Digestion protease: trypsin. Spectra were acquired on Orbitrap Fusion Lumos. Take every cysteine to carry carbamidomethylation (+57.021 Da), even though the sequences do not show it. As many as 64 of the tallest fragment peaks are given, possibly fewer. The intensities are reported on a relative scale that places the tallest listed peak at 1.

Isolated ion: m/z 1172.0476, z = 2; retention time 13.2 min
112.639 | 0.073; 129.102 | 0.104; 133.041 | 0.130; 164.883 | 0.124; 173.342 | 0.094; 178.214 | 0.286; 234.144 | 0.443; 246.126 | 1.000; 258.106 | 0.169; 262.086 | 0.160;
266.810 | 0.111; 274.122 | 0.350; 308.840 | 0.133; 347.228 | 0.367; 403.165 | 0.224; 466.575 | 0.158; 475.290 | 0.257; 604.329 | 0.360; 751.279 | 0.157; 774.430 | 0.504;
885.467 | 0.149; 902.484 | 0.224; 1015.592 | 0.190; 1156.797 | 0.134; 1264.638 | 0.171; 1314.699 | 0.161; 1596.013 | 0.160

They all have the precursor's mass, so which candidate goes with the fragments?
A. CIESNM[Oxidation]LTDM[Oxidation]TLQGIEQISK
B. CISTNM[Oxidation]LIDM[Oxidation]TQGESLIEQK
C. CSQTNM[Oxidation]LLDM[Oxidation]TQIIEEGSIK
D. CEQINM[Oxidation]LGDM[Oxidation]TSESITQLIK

A, peptide CIESNM[Oxidation]LTDM[Oxidation]TLQGIEQISK.

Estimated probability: 0.99
Fragment matches: y1-H2O at 129.102, a1 at 133.041, y2 at 234.144, a2 at 246.126, internal EQ at 258.106, internal NM[Oxidation] at 262.086, b2 at 274.122, y3 at 347.228, b3 at 403.165, y4 at 475.290, y5 at 604.329, b6 at 751.279, y7 at 774.430, y8-NH3 at 885.467, y8 at 902.484, y9 at 1015.592